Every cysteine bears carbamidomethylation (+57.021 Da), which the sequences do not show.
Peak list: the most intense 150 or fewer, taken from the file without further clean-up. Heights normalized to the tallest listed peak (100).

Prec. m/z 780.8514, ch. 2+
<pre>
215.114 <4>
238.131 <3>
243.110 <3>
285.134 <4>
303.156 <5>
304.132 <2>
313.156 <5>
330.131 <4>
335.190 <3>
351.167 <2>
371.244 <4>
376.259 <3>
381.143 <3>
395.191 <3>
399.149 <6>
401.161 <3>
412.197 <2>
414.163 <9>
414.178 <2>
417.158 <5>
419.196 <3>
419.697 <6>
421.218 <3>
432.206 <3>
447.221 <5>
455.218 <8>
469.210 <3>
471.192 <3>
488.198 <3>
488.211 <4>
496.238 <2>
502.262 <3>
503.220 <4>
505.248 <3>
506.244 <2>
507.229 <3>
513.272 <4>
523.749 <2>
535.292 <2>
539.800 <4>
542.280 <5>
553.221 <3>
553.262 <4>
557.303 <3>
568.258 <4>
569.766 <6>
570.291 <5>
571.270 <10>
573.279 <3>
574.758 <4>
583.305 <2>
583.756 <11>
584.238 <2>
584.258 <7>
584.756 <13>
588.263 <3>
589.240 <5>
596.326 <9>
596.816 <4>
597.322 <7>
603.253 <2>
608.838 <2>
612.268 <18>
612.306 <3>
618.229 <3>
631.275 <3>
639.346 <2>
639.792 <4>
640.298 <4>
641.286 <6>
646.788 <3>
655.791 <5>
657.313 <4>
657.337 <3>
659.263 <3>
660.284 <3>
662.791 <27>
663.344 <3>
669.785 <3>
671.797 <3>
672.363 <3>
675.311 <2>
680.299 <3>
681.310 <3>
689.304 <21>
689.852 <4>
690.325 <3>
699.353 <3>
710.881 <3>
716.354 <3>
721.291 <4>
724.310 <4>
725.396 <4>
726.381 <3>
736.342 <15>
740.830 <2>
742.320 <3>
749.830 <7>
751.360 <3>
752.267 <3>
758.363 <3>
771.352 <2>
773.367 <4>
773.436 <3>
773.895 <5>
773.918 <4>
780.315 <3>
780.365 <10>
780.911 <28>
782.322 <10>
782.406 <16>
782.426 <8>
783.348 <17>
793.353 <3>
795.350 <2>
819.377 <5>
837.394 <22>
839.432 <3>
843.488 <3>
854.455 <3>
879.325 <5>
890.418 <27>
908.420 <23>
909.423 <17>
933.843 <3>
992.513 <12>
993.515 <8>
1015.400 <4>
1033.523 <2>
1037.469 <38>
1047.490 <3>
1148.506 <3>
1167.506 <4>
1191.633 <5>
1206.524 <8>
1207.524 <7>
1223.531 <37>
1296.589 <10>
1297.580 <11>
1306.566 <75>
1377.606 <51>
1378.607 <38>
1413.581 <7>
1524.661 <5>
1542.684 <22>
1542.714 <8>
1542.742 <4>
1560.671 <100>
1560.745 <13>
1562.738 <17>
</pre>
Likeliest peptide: HPVSSPMTAEEGTAF (confidence 0.99)
Theoretical neutral mass: 1559.6926 Da | Precursor mass error: -2.8 ppm | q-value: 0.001 | Measured neutral mass: 1559.688 Da | Peptide ends: one end was not made by the enzyme | Order taken from the database: H1-S4, S5-M7, A14-F15
Peak annotations: 304.132 [int MTA] | 395.191 [y4] | 417.158 [int EEGT] | 419.196 [b8²⁺] | 421.218 [b4] | 574.758 [b11-H2O²⁺] | 583.756 [b11²⁺] | 584.258 [b11²⁺ 13C] | 603.253 [b12-H2O²⁺] | 612.268 [b12²⁺] | 659.263 [int PMTAEE] | 662.791 [b13²⁺] | 689.304 [b14-H2O²⁺] | 724.310 [y7] | 736.342 [b7] | 819.377 [b8-H2O] | 837.394 [b8] | 890.418 [b9-H2O] | 908.420 [b9] | 909.423 [b9 13C] | 1037.469 [b10] | 1148.506 [b11-H2O] | 1223.531 [b12] | 1306.566 [b13-H2O] | 1377.606 [b14-H2O] | 1378.607 [b14-H2O 13C]

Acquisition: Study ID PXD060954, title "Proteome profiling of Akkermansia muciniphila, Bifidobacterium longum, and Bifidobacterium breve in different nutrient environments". Derived from Akkermansia muciniphila ATCC BAA-835. Sample details: strain: ATCC BAA-835; treatment: monoculture; medium: BHI base medium; material: cell pellet; time: 24 h. Digestion protease: trypsin. The instrument used was timsTOF Pro.